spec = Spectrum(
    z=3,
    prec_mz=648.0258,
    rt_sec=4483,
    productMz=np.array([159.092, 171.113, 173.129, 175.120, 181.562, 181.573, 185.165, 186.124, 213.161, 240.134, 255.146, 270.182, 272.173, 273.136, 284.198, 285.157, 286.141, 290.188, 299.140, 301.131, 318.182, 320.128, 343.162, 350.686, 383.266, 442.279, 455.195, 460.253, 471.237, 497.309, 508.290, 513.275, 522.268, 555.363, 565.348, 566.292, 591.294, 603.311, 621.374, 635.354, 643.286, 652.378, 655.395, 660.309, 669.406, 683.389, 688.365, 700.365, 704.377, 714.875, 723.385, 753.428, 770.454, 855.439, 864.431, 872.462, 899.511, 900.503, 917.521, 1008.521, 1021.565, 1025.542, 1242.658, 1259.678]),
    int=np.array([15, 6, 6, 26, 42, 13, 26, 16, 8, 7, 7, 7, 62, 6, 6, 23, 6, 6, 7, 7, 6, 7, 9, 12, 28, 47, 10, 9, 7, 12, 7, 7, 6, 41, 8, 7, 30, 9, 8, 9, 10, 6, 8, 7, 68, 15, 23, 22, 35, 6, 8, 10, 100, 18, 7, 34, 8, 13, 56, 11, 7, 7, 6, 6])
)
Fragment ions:
ion	m/z
Imm-W	159.092
y1	175.120
a2	185.165
b2	213.161
y2-NH3	255.146
internal VK(ac)	270.182
y2	272.173
internal NW-CO	273.136
internal LK(ac)	284.198
internal K(ac)N	285.157
internal DK(ac)	286.141
internal K(ac)F-CO	290.188
internal NW	301.131
internal K(ac)F	318.182
internal GDK(ac)	343.162
b3	383.266
y3	442.279
internal K(ac)NW	471.237
b4	497.309
b8 2+	513.275
y4	555.363
y5-NH3	652.378
a5	655.395
y5	669.406
b5	683.389
y11-NH3 2+	714.875
y11 2+	723.385
y6-NH3	753.428
y6	770.454
b7	855.439
y7-H2O	899.511
y7-NH3	900.503
y7	917.521
b8-NH3	1008.521
b8	1025.542
y10-NH3	1242.658
y10	1259.678
Call: IVK(ac)NWGDK(ac)FTNLK(ac)PR (prob. 90%)
Mods: acetylation on K3, acetylation on K8 and acetylation on K13
Chemical formula: C90H140N24O24
Calculated mass: 1941.0472 Da
Precursor error: +4.3 ppm
Backbone bonds with an ion: 12 of 14
Source protein: Ubiquitin carboxyl-terminal hydrolase 10 (UBP10, P53874)
Protein positions: 348-362
Order not shown by the fragments: I1-V2, G6-D7

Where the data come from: Sampled organism(s): Saccharomyces cerevisiae. Experimental condition: material: cells; medium: medium lacking leucine and uracil. The enzyme used for digestion was trypsin. Spectra were acquired by HCD fragmentation; the instrument was Orbitrap Eclipse.